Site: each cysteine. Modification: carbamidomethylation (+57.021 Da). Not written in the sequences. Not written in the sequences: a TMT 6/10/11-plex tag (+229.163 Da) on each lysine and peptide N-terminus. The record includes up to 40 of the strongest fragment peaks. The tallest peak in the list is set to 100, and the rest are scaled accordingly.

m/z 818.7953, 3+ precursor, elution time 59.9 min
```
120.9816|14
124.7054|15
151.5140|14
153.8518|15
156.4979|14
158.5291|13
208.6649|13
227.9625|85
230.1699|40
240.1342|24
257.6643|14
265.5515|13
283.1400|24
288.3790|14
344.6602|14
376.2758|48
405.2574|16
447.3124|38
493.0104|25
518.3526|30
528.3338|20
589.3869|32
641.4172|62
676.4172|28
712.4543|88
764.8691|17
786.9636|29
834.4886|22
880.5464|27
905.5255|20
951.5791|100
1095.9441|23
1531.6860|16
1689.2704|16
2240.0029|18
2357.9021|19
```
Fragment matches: {"376.2758": "y1", "447.3124": "y2", "518.3526": "y3", "589.3869": "y4", "676.4172": "y5", "834.4886": "y7", "905.5255": "y8", "528.3338": "b3", "641.4172": "b4", "712.4543": "b5", "880.5464": "b7", "951.5791": "b8", "240.1342": "APA internal", "283.1400": "PAGG internal", "230.1699": "intact tag"}
Potential peptides:
1. IANLAPAAPAGGSSAAASASAAAK, probability 99%
Formula: C100[13C]8H182N28[15N]2O34
Theoretical neutral mass: 2453.3644 Da
Error: -0.1 ppm
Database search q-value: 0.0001

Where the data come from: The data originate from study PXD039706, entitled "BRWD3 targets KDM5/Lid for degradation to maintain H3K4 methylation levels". Taxon: Drosophila melanogaster. Experimental condition: material: embryos; time: 18-24 h after egg laying; extract: anti-HA immunoprecipitation; mixed conditions: BRWD3-HA IP and Oregon-R control IP, 3 replicates each. Cleavage enzyme: trypsin. The spectra come from Orbitrap Fusion, and fragmentation was by HCD.